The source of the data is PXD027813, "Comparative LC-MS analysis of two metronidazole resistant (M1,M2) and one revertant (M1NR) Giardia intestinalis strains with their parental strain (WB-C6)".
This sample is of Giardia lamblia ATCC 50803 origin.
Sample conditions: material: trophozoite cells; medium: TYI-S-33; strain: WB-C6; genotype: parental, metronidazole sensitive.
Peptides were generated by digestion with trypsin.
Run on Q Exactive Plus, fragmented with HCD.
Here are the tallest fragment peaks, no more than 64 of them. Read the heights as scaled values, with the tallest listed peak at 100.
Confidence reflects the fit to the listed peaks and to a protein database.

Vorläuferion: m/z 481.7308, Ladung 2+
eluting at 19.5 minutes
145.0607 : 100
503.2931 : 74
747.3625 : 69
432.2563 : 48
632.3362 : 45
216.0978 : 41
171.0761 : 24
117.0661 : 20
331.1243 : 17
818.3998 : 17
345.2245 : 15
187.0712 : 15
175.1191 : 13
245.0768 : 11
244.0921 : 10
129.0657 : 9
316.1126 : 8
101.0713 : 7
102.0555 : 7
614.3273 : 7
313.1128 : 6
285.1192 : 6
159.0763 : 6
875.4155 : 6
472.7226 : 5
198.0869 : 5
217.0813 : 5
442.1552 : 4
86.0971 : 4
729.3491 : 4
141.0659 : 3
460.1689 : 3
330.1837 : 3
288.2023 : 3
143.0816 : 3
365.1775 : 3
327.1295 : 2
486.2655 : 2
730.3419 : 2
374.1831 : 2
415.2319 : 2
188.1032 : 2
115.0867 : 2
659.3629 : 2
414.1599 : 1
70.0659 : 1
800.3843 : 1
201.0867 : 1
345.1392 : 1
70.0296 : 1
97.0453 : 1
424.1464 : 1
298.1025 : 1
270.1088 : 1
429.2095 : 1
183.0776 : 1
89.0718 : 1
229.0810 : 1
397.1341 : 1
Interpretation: SGADEASGLR - firm, 99%
Modifications: none | Chemical formula: C37H63N13O17 | Monoisotopic mass: 961.4465 Da | Precursor error: +0.6 ppm | Share of listed intensity explained: 92% | Bonds covered: 9 of 9 | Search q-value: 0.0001
Annotation: imm L/I = 86.0971; internal-GA-CO = 101.0713; imm E = 102.0555; a2 = 117.0661; internal-GA = 129.0657; internal-AS-H2O = 141.0659; b2 = 145.0607; internal-AS = 159.0763; y1 = 175.1191; internal-EA-H2O = 183.0776; internal-AD = 187.0712; a3 = 188.1032; b3-H2O = 198.0869; internal-EA = 201.0867; b3 = 216.0978; internal-DE-CO = 217.0813; internal-GAD = 244.0921; internal-DE = 245.0768; y2 = 288.2023; internal-ADE-H2O = 298.1025; b4-H2O = 313.1128; internal-ADE = 316.1126; b4 = 331.1243; internal-EASG = 345.1392; y3 = 345.2245; y7-H2O++ = 365.1775; y7++ = 374.1831; y4-NH3 = 415.2319; y9-H2O++ = 429.2095; y4 = 432.2563; b5-H2O = 442.1552; b5 = 460.1689; precursor-H2O++ = 472.7226; y5-NH3 = 486.2655; y5 = 503.2931; y6-H2O = 614.3273; y6 = 632.3362; y7-H2O = 729.3491; y7-NH3 = 730.3419; y7 = 747.3625; y8-H2O = 800.3843; y8 = 818.3998; y9 = 875.4155